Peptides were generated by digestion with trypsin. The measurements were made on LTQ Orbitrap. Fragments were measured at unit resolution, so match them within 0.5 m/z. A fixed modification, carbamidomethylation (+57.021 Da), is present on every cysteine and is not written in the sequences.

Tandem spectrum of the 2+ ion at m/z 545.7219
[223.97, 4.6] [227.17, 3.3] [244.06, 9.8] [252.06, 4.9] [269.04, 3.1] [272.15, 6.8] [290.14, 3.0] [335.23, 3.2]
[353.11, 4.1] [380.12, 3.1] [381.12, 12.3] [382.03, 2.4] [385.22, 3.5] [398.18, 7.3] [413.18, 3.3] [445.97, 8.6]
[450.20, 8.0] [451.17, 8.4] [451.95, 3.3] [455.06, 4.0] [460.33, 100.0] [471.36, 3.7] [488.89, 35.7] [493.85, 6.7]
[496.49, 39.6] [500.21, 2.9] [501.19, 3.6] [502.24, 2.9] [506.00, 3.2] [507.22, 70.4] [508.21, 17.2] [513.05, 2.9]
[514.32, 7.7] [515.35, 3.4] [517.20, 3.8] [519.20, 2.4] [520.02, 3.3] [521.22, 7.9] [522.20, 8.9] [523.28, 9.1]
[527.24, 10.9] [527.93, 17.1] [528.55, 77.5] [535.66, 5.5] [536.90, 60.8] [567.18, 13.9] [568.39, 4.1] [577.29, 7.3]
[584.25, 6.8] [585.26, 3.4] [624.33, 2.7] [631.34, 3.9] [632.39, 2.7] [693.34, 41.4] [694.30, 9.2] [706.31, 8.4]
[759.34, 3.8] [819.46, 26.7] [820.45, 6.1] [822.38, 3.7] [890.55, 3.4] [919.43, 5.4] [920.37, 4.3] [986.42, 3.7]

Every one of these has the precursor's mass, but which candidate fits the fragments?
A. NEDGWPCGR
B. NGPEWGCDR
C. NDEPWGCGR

Selected: B, NGPEWGCDR. The number of matched b and y ions is 2 for A, 11 for B and 1 for C.

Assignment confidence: 99%
Assignments:
| m/z | ion |
|---|---|
| 460.33 | y7²⁺ |
| 507.22 | y4 |
| 536.90 | parent-H2O²⁺ |
| 693.34 | y5 |
| 488.89 | y8²⁺ |
| 508.21 | y4 M+1 |
| 567.18 | b5-NH3 |
| 381.12 | b4-NH3 |
| 694.30 | y5 M+1 |
| 451.17 | y7-H2O²⁺ |
| 450.20 | y3 |
| 398.18 | b4 |
| 272.15 | y2-H2O |
| 584.25 | b5 |
| 919.43 | y7 |
| 252.06 | b3-NH3 |
| 822.38 | y6 |
| 585.26 | b5 M+1 |
| 380.12 | b4-H2O |
| 269.04 | b3 |
| 290.14 | y2 |
| 624.33 | b6-NH3 |
| 382.03 | b4-NH3 M+1 |